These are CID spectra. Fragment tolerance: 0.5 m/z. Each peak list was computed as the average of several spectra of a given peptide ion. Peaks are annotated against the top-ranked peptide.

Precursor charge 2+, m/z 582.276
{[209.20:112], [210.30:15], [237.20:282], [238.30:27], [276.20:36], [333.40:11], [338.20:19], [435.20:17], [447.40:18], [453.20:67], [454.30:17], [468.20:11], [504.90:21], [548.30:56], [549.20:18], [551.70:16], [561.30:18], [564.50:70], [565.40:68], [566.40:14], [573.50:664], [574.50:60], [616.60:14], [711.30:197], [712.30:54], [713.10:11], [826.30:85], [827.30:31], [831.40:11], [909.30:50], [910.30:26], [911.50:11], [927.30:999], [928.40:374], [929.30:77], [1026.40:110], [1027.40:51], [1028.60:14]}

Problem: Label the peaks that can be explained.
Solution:
| m/z | ion |
|---|---|
| 209.20 | a2 |
| 237.20 | b2 |
| 338.20 | b3 |
| 435.20 | b4-H2O |
| 453.20 | b4 |
| 454.30 | b4+i |
| 504.90 | y9-H2O(2+) |
| 548.30 | y5 |
| 549.20 | y5+i |
| 573.50 | precursor-H2O(2+) |
| 711.30 | y6 |
| 712.30 | y6+i |
| 826.30 | y7 |
| 827.30 | y7+i |
| 909.30 | y8-H2O |
| 927.30 | y8 |
| 928.40 | y8+i |
| 1026.40 | y9 |
| 1027.40 | y9+i |

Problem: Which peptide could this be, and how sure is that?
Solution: HVTDYTNASR
Probability correct: 99%

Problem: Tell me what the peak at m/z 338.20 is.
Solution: For m/z 338.20, the assignment is b3: the first 3 residues (HVT), charge 1+.